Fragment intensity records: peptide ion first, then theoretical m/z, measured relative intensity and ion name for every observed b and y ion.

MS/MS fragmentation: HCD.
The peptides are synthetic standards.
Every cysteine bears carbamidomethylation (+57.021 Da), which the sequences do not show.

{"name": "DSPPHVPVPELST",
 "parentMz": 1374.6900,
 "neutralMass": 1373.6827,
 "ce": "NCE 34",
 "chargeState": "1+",
 "peaks": [[300.119, 30, "b3"], [320.182, 20, "y3"], [397.172, 70, "b4"], [534.231, 740, "b5"], [546.277, 630, "y5"], [633.299, 1000, "b6"], [645.345, 20, "y6"], [730.352, 80, "b7"], [742.398, 290, "y7"], [829.420, 220, "b8"], [841.467, 80, "y8"], [978.525, 60, "y9"], [1055.516, 20, "b10"], [1075.578, 30, "y10"], [1168.600, 20, "b11"], [1172.631, 140, "y11"], [1259.663, 50, "y12"]]}

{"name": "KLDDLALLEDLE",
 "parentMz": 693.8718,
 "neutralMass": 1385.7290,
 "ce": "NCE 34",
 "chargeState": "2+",
 "peaks": [[148.060, 700, "y1"], [242.186, 40, "b2"], [261.145, 450, "y2"], [357.213, 90, "b3"], [376.171, 60, "y3"], [385.226, 50, "b7^2"], [441.768, 30, "b8^2"], [472.240, 150, "b4"], [505.214, 40, "y4"], [585.324, 190, "b5"], [618.298, 40, "y5"], [656.361, 490, "b6"], [769.445, 1000, "b7"], [882.529, 410, "b8"], [1011.572, 120, "b9"], [1126.599, 710, "b10"], [1239.683, 20, "b11"]]}

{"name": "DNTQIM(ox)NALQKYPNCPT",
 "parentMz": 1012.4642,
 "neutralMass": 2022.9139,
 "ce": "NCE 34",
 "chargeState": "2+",
 "peaks": [[120.066, 20, "y1"], [217.118, 1000, "y2"], [230.077, 320, "b2"], [331.125, 210, "b3"], [377.149, 560, "y3"], [459.183, 250, "b4"], [491.192, 30, "y4"], [572.267, 160, "b5"], [588.245, 690, "y5"], [751.308, 240, "y6"], [833.346, 20, "b7"], [847.405, 30, "y14^2"], [879.403, 200, "y7"], [904.383, 130, "b8"], [1007.461, 70, "y8"], [1017.467, 30, "b9"], [1120.546, 70, "y9"], [1191.583, 30, "y10"], [1305.626, 30, "y11"], [1436.684, 40, "b12"], [1452.661, 20, "y12"]]}